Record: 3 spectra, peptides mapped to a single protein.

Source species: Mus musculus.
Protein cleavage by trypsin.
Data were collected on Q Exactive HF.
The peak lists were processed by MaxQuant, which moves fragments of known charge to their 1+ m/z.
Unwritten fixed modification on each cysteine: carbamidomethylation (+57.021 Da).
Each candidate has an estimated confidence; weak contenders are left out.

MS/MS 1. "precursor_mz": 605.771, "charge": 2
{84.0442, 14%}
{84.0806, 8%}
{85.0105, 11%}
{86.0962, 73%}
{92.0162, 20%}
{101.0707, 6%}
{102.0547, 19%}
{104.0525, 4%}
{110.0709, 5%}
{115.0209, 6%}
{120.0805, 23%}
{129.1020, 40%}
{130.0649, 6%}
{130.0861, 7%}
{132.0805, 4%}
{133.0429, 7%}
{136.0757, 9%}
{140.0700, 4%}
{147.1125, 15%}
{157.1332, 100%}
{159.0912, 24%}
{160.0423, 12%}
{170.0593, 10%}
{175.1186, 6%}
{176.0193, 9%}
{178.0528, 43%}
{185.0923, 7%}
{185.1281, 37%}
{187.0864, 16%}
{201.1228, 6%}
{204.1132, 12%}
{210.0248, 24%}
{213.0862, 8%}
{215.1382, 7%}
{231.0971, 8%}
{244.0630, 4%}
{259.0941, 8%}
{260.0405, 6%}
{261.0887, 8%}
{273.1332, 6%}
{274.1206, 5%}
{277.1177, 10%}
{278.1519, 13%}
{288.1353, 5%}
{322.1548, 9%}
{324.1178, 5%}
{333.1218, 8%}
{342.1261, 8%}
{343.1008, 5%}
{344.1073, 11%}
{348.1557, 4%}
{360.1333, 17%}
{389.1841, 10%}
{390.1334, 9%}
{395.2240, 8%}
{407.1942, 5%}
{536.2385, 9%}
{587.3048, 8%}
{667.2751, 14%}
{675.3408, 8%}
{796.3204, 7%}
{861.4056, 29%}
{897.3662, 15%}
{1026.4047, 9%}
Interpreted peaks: y1 +K 147.1125 | y2 +M 278.1519 | y3 +E 407.1942 | y4 +E 536.2385 | y5 +M 667.2751 | y6 +Q[Deamidated] 796.3204 | y7 +T 897.3662 | y8 +E 1026.4047 | b2 +AL 185.1281 | y1-H2O 129.1020 | y1-NH3 130.0861 | y3-H2O 389.1841 | a2 157.1332 | int Q[Deamidated]ME 390.1334 | Imm-E-H2O 84.0442 | Imm-K-NH3 84.0806 | Imm-L/I 86.0962 | Imm-E 102.0547 | Imm-M 104.0525
Sequence: ALETQ[Deamidated]MEEMK
ID confidence: 0.99

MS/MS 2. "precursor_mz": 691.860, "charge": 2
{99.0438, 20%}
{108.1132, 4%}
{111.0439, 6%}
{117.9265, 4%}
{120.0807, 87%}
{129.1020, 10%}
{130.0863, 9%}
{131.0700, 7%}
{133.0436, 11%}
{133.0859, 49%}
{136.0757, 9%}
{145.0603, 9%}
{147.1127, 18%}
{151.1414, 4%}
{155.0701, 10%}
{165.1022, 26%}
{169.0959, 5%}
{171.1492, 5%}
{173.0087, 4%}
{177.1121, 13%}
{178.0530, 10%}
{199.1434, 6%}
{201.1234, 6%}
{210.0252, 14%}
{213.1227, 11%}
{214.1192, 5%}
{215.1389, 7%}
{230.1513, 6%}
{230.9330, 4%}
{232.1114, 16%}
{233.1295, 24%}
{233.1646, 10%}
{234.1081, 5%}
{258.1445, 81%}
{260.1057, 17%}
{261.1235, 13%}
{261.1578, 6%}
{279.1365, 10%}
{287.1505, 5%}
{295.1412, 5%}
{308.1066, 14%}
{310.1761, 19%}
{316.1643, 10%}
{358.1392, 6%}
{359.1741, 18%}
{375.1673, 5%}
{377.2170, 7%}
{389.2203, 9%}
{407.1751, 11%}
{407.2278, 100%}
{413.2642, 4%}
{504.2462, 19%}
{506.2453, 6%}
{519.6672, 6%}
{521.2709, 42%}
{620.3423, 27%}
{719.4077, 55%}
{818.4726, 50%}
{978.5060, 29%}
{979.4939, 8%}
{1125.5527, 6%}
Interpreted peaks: y1 +K 147.1127 | y2 +Y 310.1761 | y3 +P 407.2278 | y4 +N 521.2709 | y5 +V 620.3423 | y6 +V 719.4077 | y7 +V 818.4726 | y8 +C 978.5060 | b2 +SG 145.0603 | b3 +L 258.1445 | y1-H2O 129.1020 | y1-NH3 130.0863 | y3-H2O 389.2203 | y4-NH3 504.2462 | a3 230.1513 | int VV-CO 171.1492 | int VV 199.1434 | int VN 214.1192 | int CV-CO 232.1114 | int PY-CO 233.1295 | int LF-CO 233.1646 | int CV 260.1057 | int PY 261.1235 | int LF 261.1578 | int FC 308.1066 | int CVV 359.1741 | int NPY 375.1673 | int FCV 407.1751 | int FCVV 506.2453 | Imm-F 120.0807 | Imm-C(cam) 133.0436 | Imm-Y 136.0757
Sequence: SGLFCVVVNPYK
ID confidence: 0.99

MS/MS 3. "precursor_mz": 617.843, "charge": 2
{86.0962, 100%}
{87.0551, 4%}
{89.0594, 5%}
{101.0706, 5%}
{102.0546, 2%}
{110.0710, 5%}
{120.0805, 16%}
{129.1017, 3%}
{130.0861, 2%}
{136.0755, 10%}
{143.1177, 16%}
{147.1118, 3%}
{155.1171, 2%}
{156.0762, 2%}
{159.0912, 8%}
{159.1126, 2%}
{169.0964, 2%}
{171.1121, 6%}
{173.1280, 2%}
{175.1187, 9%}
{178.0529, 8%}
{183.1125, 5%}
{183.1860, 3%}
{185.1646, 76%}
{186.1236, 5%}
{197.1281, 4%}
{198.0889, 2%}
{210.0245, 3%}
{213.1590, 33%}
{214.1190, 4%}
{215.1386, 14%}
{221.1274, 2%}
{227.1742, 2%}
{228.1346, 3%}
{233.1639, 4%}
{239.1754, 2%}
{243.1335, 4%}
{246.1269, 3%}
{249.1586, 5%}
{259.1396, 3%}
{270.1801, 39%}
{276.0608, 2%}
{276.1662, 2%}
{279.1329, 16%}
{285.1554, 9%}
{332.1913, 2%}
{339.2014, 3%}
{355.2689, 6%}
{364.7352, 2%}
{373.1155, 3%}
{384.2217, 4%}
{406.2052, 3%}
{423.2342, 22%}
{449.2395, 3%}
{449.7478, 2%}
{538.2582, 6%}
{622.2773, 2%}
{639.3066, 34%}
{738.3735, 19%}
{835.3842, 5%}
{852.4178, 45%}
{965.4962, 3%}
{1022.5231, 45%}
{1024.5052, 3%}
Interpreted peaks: y1 +R 175.1187 | y2 +T 276.1662 | y3 +F 423.2342 | y4 +D 538.2582 | y5 +T 639.3066 | y6 +V 738.3735 | y7 +N 852.4178 | y8 +I 965.4962 | y9 +G 1022.5231 | b2 +LV 213.1590 | b3 +G 270.1801 | y2-NH3 259.1396 | y3-NH3 406.2052 | y5-NH3 622.2773 | y7-NH3 835.3842 | a2 185.1646 | int GI-CO 143.1177 | int GI 171.1121 | int NV-CO 186.1236 | int NV 214.1190 | int IN 228.1346 | int GIN 285.1554 | int VGIN 384.2217 | Imm-L/I 86.0962 | Imm-N 87.0551 | Imm-F 120.0805
Sequence: LVGINVTDFTR
ID confidence: 0.99

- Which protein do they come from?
  Myosin-11 (Myh11, O08638).